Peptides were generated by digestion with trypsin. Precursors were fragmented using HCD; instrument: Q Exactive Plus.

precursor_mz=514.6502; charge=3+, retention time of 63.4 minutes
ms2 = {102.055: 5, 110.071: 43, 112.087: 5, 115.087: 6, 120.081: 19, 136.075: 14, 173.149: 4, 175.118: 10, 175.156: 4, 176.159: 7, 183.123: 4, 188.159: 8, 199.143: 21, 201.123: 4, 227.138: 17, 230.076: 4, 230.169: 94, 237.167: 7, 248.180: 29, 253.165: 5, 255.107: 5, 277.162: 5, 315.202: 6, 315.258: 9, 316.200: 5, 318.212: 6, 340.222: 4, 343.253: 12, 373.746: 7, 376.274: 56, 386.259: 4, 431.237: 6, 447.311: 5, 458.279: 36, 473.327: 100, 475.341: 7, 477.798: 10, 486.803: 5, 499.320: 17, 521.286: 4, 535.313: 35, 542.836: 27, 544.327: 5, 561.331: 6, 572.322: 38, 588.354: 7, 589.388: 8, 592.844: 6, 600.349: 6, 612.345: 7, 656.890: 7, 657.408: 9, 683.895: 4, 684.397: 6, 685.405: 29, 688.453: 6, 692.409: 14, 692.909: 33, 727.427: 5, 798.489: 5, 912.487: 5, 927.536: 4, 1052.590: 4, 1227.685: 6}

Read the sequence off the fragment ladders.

Precursor: m/z 514.6502; charge: 3+; neutral mass: 1540.929 Da.

y fragments, read from the C-terminus, starting with one water and one proton (19.018):
y1 376.274: +357.256 = K(+229.16)
y2 473.327: +97.053 = P
y3 588.354: +115.027 = D
From the last y ion to the intact peptide (MH+): 953.58 = an open gap

The b ions, taken from the N-terminus, build up from a proton (1.007):
b1 343.253: +342.246 = L/I with the terminal +229.16
b2 458.279: +115.026 = D
b3 572.322: +114.043 = N
b4 685.405: +113.083 = L/I
b5 798.489: +113.084 = L/I

Across the two ladders, b 798.489 to the complement of y 588.354: 156.10 = R

The peptide assignment is (+229.16)-IDNLLRDPK(+229.16), for which the calculated mass is 1540.934 Da. The mass differences alone cannot distinguish L from I.

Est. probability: 99%
What each peak is: 112.087 is imm(R-NH3) | 230.076 is DN internal | 230.169 is tag ion | 237.167 is y2²⁺ | 315.258 is a1 | 343.253 is b1 | 376.274 is y1 | 458.279 is b2 | 473.327 is y2 | 477.798 is b6²⁺ | 535.313 is b7²⁺ | 542.836 is y7²⁺ | 544.327 is a3 | 572.322 is b3 | 588.354 is y3 | 600.349 is y8²⁺ | 657.408 is a4 | 685.405 is b4 | 727.427 is y4-NH3 | 798.489 is b5 | 1052.590 is b7-NH3